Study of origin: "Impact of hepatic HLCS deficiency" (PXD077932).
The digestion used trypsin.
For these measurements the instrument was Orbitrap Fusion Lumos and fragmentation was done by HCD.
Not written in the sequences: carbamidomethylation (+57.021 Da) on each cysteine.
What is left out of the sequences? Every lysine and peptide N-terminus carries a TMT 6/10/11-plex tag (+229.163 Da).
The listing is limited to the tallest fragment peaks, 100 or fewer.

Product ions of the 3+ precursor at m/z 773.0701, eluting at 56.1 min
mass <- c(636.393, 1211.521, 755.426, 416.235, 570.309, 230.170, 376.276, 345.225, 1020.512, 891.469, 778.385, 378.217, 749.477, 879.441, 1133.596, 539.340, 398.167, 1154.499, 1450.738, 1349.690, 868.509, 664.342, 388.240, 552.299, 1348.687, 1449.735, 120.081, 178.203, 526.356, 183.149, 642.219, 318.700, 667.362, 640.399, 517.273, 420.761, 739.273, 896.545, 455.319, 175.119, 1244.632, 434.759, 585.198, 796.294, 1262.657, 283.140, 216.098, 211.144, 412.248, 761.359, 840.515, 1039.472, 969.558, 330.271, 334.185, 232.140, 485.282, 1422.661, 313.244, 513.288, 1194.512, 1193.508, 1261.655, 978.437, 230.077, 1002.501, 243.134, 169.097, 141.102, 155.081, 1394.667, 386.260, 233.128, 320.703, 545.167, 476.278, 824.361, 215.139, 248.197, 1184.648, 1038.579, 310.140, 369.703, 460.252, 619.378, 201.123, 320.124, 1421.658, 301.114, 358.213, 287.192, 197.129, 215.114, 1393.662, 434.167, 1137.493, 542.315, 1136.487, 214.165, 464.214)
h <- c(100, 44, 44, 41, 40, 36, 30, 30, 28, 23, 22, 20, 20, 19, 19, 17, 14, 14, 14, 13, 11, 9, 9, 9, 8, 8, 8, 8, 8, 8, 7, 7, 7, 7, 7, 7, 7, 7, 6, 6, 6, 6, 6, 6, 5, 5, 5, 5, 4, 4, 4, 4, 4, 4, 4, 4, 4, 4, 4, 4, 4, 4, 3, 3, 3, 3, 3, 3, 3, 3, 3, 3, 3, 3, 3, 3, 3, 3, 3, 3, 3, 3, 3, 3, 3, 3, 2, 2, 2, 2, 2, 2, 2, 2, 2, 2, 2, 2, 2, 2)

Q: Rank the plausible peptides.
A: GEPGPPDCDGPLFLPYK, high, 99%

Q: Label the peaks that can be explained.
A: y3 636.393, b10 1211.521, b2 416.235, b4 570.309, tag ion 230.170, y1 376.276, y4 749.477, b7 879.441, y2 539.340, b9 1154.499, a2 388.240, b4-H2O 552.299, immonium F 120.081, int PL-CO 183.149, int PPDCDG 642.219, y3++ 318.700, b5 667.362, y5 896.545, int PPDCD 585.198, int PL 211.144, b8 1039.472, b12 isotope 1422.661, b3 513.288, b10-H2O isotope 1194.512, b10-H2O 1193.508, int PG 155.081, a12 isotope 1394.667, int PDCDG 545.167, int PPD 310.140, b12 1421.658, int PLF 358.213, b1 287.192, a12 1393.662, b9-H2O isotope 1137.493, a4 542.315, b9-H2O 1136.487, int PGPPD 464.214

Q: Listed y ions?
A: y1, y2, y3, y4 and y5.

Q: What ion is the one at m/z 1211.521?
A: The peak at m/z 1211.521 is b10: the first 10 residues (GEPGPPDCDG), charge 1+.

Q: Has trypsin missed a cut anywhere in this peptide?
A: The peptide contains none.